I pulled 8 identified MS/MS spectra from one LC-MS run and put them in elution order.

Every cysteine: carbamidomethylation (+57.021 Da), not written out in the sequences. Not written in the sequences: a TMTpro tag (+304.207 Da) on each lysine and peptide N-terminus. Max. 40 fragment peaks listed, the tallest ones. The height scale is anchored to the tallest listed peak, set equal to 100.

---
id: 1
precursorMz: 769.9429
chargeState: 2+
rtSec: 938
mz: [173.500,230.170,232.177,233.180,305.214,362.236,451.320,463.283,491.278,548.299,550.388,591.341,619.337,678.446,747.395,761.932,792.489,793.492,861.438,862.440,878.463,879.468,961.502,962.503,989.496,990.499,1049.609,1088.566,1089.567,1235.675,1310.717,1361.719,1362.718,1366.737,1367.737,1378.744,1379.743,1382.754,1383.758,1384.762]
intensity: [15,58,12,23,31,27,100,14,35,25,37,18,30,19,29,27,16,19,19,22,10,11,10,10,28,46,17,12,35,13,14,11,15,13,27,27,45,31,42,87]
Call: GEGAQNQVK (prob. 99%)
Share of listed intensity explained: 43%
Backbone bonds with an ion: 8 of 8
Protein: Ribosome-binding protein 1 (Rrbp1, F1M853)
Protein's organism: Rattus norvegicus
Measured neutral mass: 1537.871 Da
Matched peaks:
305.214  tag ion
362.236  b1
451.320  y1
463.283  a2
491.278  b2
548.299  b3
550.388  y2
591.341  a4
619.337  b4
678.446  y3
747.395  b5
792.489  y4
861.438  b6
961.502  a7
962.503  a7 isotope
989.496  b7
1088.566  b8

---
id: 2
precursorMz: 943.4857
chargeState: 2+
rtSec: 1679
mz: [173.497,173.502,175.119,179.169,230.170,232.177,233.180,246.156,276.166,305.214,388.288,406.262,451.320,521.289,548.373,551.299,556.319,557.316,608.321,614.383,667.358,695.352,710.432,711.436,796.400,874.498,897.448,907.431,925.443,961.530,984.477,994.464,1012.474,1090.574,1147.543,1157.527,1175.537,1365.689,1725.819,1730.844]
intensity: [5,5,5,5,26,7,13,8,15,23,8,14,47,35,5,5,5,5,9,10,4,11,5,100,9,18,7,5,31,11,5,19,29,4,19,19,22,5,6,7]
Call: TDSSTESYPYK (prob. 99%)
Share of listed intensity explained: 77%
Backbone bonds with an ion: 10 of 10
Protein: ubiquitinyl hydrolase 1 (Usp54, A0A0G2JTN3)
Protein's organism: Rattus norvegicus
Measured neutral mass: 1884.957 Da
Matched peaks:
305.214  tag ion
406.262  b1
451.320  y1
521.289  b2
608.321  b3
614.383  y2
667.358  a4
695.352  b4
711.436  y3
796.400  b5
874.498  y4
897.448  a6
907.431  b6-H2O
925.443  b6
961.530  y5
984.477  a7
994.464  b7-H2O
1012.474  b7
1090.574  y6
1147.543  a8
1157.527  b8-H2O
1175.537  b8
1365.689  y9

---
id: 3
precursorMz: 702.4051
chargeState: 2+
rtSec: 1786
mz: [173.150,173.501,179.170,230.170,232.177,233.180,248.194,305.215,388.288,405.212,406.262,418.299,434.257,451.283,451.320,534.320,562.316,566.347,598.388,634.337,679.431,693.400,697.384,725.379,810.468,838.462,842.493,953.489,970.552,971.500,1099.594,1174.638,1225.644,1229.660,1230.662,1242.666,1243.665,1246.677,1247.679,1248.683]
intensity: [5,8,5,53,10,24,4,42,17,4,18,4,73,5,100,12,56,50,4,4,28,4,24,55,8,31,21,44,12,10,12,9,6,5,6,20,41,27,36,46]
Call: EAEATFK (prob. 90%)
Share of listed intensity explained: 32%
Backbone bonds with an ion: 4 of 6
Protein: Ubiquitin-conjugating enzyme E2Q-like protein 1 (rCG_41955, A6JV14)
Protein's organism: Rattus norvegicus
Measured neutral mass: 1402.796 Da
Matched peaks:
305.215  tag ion
406.262  a1
434.257  b1
451.320  y1
598.388  y2
634.337  b3
693.400  parent-H2O(2+)
953.489  b6
970.552  y6

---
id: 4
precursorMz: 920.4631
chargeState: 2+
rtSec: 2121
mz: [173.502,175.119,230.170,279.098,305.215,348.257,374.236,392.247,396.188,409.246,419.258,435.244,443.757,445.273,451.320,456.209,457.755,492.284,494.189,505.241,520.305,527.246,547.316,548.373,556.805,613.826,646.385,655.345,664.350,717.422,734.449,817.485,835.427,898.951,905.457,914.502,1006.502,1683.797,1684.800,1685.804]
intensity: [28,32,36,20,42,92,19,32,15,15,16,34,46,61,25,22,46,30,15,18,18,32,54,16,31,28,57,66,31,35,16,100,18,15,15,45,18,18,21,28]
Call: SQWETPSPTPSYR (prob. 90%)
Share of listed intensity explained: 12%
Backbone bonds with an ion: 4 of 12
Protein: RNA helicase (Dhx38, D4A321)
Protein's organism: Rattus norvegicus
Measured neutral mass: 1838.912 Da
Matched peaks:
175.119  y1
305.215  tag ion
392.247  b1
505.241  y4-NH3
520.305  b2
835.427  b4

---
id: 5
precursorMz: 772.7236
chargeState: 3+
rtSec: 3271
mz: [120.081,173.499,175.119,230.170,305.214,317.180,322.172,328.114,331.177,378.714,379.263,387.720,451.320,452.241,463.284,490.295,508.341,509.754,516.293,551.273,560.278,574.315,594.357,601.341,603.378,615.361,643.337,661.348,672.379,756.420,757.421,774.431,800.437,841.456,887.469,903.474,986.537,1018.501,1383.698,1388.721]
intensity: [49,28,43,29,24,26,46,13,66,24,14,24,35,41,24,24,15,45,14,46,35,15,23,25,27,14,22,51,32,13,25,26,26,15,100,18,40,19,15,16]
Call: GM[Oxidation]ESLEDTFVSQANALQR (prob. 90%)
Share of listed intensity explained: 39%
Backbone bonds with an ion: 6 of 17
Protein: RNA helicase (Dhx57, A0A0G2JZH9)
Protein's organism: Rattus norvegicus
Measured neutral mass: 2315.149 Da
Matched peaks:
120.081  Imm-F
175.119  y1
305.214  tag ion
574.315  b3-CH4SO
601.341  y5
661.348  b4-CH4SO
672.379  y6
774.431  b5-CH4SO
800.437  y7
887.469  y8
903.474  b6-CH4SO
986.537  y9
1018.501  b7-CH4SO

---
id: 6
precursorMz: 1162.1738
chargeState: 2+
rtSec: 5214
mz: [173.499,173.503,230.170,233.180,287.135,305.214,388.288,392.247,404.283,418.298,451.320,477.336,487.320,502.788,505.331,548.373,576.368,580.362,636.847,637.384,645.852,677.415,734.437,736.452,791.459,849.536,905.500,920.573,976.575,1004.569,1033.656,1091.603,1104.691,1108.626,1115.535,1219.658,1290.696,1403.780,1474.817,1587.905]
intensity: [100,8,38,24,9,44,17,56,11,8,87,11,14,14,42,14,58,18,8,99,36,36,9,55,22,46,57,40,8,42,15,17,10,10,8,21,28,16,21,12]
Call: SLATGGNVSQALALVGEK (prob. 99%)
Share of listed intensity explained: 76%
Backbone bonds with an ion: 17 of 17
Measured neutral mass: 2322.333 Da
Matched peaks:
287.135  int(SQA)
305.214  tag ion
392.247  b1
451.320  y1
477.336  a2
487.320  b2-H2O
505.331  b2
548.373  a3
576.368  b3
580.362  y2
637.384  y3
677.415  b4
734.437  b5
736.452  y4
791.459  b6
849.536  y5
905.500  b7
920.573  y6
976.575  a8
1004.569  b8
1033.656  y7
1091.603  b9
1104.691  y8
1219.658  b10
1290.696  b11
1403.780  b12
1474.817  b13
1587.905  b14

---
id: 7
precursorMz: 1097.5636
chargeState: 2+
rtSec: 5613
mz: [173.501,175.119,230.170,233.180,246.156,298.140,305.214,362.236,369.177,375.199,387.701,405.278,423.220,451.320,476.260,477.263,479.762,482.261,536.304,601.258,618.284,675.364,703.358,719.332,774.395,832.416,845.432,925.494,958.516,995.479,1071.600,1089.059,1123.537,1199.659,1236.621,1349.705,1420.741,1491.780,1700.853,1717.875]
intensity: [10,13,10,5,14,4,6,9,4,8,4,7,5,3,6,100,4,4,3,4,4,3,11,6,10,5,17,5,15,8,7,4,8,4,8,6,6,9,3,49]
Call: GDPEAALIQYLTNEEAR (prob. 99%)
Share of listed intensity explained: 85%
Backbone bonds with an ion: 14 of 16
Measured neutral mass: 2193.113 Da
Matched peaks:
175.119  y1
246.156  y2
298.140  int(PEA)
305.214  tag ion
362.236  b1
369.177  int(PEAA)
375.199  y3
477.263  b2
482.261  int(PEAAL)
601.258  y5-NH3
618.284  y5
675.364  a4
703.358  b4
719.332  y6
774.395  b5
832.416  y7
845.432  b6
958.516  b7
995.479  y8
1071.600  b8
1089.059  parent-NH3(2+)
1123.537  y9
1199.659  b9
1236.621  y10
1349.705  y11
1420.741  y12
1491.780  y13
1700.853  y15-NH3
1717.875  y15

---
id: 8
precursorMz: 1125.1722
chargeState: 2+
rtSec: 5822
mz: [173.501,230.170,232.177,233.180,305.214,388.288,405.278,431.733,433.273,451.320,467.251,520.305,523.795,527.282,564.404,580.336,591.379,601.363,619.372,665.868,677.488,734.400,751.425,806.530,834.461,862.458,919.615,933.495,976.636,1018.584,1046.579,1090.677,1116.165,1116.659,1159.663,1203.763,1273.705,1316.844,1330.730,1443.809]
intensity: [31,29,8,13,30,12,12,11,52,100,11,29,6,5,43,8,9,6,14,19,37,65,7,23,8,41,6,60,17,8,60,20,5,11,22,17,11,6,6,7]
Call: QSVDQALLNGLELLK (prob. 99%)
Share of listed intensity explained: 82%
Backbone bonds with an ion: 14 of 14
Measured neutral mass: 2248.330 Da
Matched peaks:
305.214  tag ion
405.278  a1
433.273  b1
451.320  y1
520.305  b2
564.404  y2
591.379  a3
601.363  b3-H2O
619.372  b3
677.488  y3
734.400  b4
806.530  y4
834.461  a5
862.458  b5
919.615  y5
933.495  b6
976.636  y6
1018.584  a7
1046.579  b7
1090.677  y7
1116.165  parent-H2O(2+)
1116.659  parent-NH3(2+)
1159.663  b8
1203.763  y8
1273.705  b9
1316.844  y9
1330.730  b10
1443.809  b11

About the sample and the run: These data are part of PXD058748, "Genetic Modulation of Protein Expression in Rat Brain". The sample material stems from Rattus norvegicus. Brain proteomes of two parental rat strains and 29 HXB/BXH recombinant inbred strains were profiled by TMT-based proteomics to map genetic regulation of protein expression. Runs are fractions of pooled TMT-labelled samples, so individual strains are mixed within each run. Sample conditions: material: whole brain. Digested with trypsin. Instrument = Orbitrap Fusion; fragmentation = HCD.